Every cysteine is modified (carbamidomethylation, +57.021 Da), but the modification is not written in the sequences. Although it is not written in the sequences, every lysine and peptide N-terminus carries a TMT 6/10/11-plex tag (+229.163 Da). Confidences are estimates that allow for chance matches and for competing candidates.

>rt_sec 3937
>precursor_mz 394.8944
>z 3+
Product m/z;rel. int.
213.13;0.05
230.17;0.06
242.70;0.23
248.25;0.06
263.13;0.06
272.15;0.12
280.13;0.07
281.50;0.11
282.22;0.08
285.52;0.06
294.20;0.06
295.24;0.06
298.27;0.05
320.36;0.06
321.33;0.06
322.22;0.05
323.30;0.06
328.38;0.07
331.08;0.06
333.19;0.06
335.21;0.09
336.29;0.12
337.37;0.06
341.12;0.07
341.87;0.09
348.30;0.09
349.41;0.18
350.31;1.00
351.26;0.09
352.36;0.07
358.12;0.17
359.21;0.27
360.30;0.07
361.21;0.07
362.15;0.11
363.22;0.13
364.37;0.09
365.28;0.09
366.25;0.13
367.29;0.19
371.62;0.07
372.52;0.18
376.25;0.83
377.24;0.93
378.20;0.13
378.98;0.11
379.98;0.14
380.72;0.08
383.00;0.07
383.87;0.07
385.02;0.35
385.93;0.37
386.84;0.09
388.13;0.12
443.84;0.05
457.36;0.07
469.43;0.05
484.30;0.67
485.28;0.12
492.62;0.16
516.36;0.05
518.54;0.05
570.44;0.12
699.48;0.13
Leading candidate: LNLEPDPR
Match probability: 90%
Mods: only the fixed ones | Explained intensity: 25% | Cleavages seen: 4 of 7 | Neutral mass: 1181.661 Da | Order not shown by the fragments: L1-N2, P5-D6, P7-R8
Fragment assignments: y2 = 272.15, y4 = 484.30, y4(2+) = 242.70, b2 = 457.36, b3 = 570.44, b4 = 699.48, b4(2+) = 350.31, y4+i = 485.28

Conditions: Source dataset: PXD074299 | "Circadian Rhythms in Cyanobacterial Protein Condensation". The specimen is from Synechococcus elongatus PCC 7942 = FACHB-805. Sample conditions: strain: PCC 7942; time: dawn; extract: insoluble pellet fraction. Enzyme used for proteolysis: trypsin. Acquisition details: instrument Orbitrap Fusion Lumos, fragmentation CID. Fragments were measured at unit resolution, so match them within 0.5 m/z.